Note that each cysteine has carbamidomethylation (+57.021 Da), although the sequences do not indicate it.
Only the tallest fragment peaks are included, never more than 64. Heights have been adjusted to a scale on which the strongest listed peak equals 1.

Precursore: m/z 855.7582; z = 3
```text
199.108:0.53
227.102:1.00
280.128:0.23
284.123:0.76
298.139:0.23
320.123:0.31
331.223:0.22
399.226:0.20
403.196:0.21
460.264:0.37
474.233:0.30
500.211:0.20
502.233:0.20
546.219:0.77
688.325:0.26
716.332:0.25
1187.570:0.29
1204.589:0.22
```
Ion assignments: 546.219: internal-PEGFD, 284.123: internal-PEG, 460.264: y3, 320.123: internal-GFD, 474.233: a5, 1187.570: y11-NH3, 716.332: b7, 298.139: b3, 280.128: b3-H2O, 331.223: y2, 1204.589: y11, 502.233: b5, 399.226: internal-DVLA
Match: APEGFDVLASTTATPVAAFGSDERR
How sure: 0.85
Modifications: none | Chemical formula: C111H173N31O39 | Monoisotopic mass: 2564.2507 Da | Precursor mass error: +0.8 ppm | Explained intensity: 67% | Cleavages seen: 6 of 24 | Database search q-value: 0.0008 | Neutral mass: 2564.253 Da | Order not shown by the fragments: A1-E3, G4-F5, D6-V7, L8-T14, P15-D22

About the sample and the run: Source organism: Microbacterium sp. LEw-1055. Recorded for this sample: strain: Viu22. Enzyme used for proteolysis: trypsin. Data acquired on Q Exactive HF.